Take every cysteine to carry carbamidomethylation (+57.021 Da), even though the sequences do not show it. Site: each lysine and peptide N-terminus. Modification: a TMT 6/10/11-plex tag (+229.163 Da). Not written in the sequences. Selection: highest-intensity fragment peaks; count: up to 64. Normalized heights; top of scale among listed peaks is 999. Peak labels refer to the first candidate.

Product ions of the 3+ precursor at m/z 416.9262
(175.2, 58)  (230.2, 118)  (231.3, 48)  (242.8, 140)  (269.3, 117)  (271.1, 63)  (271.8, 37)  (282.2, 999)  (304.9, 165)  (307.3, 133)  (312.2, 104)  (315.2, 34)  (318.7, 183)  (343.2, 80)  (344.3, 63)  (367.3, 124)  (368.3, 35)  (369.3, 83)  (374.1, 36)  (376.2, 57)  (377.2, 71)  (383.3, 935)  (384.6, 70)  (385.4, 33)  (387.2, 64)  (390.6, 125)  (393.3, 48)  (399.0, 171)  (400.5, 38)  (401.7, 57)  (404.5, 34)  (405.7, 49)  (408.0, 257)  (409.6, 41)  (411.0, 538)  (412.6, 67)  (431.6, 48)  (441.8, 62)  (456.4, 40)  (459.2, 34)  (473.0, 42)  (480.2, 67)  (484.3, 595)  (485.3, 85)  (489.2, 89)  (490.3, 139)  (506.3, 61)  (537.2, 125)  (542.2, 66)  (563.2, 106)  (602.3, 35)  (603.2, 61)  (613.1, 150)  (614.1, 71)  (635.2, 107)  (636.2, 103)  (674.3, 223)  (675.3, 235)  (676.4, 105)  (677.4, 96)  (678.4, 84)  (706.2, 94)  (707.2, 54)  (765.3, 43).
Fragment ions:
175.2,y1
387.2,y3
484.3,y4
242.8,y4²⁺
613.1,y5
307.3,y5²⁺
441.8,y8²⁺
367.3,b1
480.2,b2
537.2,b3
269.3,b3²⁺
318.7,b4²⁺
765.3,b5
383.3,b5²⁺
431.6,b6²⁺
411.0,precursor-H2O³⁺
368.3,b1 13C
485.3,y4 13C
614.1,y5 13C
First choice: HLGVEPLVR
ID confidence: 99%
Not ruled out: -
Modifications: only the fixed ones
Elemental formula: C54[13C]4H98N15[15N]O14
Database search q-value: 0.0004
From protein: Striated muscle-specific serine/threonine-protein kinase (Speg, Q62407)
Position in protein: 226-234
Species: Mus musculus
Neutral mass: 1247.757 Da

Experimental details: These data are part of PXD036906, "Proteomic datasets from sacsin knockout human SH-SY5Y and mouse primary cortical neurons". organism=Mus musculus. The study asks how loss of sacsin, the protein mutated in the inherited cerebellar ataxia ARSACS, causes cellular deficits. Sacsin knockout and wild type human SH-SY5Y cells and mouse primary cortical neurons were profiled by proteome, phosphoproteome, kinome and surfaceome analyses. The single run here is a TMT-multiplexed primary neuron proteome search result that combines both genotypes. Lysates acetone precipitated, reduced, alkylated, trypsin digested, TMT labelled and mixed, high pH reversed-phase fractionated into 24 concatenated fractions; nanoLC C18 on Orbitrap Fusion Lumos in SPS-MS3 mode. Protease for the digest: trypsin. Method used for fragmentation: CID. Expect fragment mass errors of up to 0.5 m/z.